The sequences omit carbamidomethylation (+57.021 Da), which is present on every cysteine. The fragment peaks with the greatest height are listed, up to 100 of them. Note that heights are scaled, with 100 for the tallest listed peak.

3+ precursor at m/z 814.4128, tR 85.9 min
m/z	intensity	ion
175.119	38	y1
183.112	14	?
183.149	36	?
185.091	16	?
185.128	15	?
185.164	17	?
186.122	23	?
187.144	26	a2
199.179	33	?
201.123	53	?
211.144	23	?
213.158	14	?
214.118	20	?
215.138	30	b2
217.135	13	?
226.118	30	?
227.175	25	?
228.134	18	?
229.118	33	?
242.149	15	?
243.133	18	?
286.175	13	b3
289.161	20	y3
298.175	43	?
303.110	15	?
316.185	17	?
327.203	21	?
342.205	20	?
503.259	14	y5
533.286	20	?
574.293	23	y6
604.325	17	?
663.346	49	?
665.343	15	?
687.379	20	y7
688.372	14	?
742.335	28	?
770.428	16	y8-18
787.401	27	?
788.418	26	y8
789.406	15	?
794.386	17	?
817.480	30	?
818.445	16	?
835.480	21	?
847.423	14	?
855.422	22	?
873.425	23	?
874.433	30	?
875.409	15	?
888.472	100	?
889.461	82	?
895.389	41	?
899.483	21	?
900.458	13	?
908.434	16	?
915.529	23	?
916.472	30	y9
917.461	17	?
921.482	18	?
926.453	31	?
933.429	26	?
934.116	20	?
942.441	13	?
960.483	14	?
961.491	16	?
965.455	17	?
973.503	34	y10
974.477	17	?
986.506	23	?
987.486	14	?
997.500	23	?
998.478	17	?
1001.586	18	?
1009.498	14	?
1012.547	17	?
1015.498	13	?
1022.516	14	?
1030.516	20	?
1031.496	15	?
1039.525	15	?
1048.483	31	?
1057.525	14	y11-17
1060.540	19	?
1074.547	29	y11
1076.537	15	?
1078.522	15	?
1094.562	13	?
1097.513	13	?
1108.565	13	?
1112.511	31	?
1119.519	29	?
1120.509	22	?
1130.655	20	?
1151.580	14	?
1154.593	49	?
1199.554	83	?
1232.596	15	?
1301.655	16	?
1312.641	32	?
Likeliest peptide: TIAFLASEDASFITGQTLAVDGGR as its M+1 isotope
Conf.: 0.70
Alternatives: other 0.30

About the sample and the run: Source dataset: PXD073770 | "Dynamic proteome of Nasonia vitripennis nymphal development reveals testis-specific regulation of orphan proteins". Species sampled: Nasonia vitripennis. Proteins were cut into peptides with trypsin. The instrument in this experiment was Q Exactive HF.